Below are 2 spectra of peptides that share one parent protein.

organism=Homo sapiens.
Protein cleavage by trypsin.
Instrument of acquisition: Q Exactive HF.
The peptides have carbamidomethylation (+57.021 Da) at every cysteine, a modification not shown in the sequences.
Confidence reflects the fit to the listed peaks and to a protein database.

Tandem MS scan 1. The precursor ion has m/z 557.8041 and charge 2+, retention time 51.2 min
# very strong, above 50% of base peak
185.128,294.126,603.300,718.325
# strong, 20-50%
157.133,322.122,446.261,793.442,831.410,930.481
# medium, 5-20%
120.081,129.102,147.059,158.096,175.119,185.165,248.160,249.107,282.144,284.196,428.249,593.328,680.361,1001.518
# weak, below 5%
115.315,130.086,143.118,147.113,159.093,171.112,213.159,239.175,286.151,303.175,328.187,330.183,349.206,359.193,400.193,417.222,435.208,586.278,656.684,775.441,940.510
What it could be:
* LAVLDWNQR (near certain)
Matched peaks: 143.118 is int(AV-CO), 157.133 is a2, 159.093 is imm(W), 171.112 is int(AV), 175.119 is y1, 185.128 is b2, 185.165 is int(VL-CO), 213.159 is int(VL), 284.196 is b3, 286.151 is y2-NH3, 303.175 is y2, 328.187 is int(VLD), 400.193 is y3-NH3, 417.222 is y3, 586.278 is y4-NH3, 603.300 is y4, 718.325 is y5, 831.410 is y6, 930.481 is y7, 1001.518 is y8

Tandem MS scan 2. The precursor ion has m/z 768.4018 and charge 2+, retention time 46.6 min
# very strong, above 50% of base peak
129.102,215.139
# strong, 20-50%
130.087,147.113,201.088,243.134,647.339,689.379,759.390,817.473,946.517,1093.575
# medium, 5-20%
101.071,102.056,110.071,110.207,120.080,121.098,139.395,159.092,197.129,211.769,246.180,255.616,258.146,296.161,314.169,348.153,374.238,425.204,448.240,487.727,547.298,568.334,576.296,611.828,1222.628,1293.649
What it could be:
* ELAEFEKLSDQVK (near certain)
Matched peaks: 101.071 is imm(Q), 102.056 is a1, 120.080 is imm(F), 129.102 is y1-H2O, 130.087 is y1-NH3, 147.113 is y1, 201.088 is int(AE), 215.139 is a2, 243.134 is b2, 246.180 is y2, 258.146 is int(EK), 296.161 is b3-H2O, 314.169 is b3, 348.153 is int(AEF), 374.238 is y3, 425.204 is b4-H2O, 547.298 is y9^2+, 576.296 is y5, 647.339 is y11^2+, 689.379 is y6, 759.390 is prec-H2O^2+, 817.473 is y7, 946.517 is y8, 1093.575 is y9, 1222.628 is y10, 1293.649 is y11

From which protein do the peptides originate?
Thialysine N-epsilon-acetyltransferase (SAT2, Q96F10).

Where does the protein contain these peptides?
ELAEFEKLSDQVK (23-35), LAVLDWNQR (127-135).

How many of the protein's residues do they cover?
Covered residues: 22/170 (13%).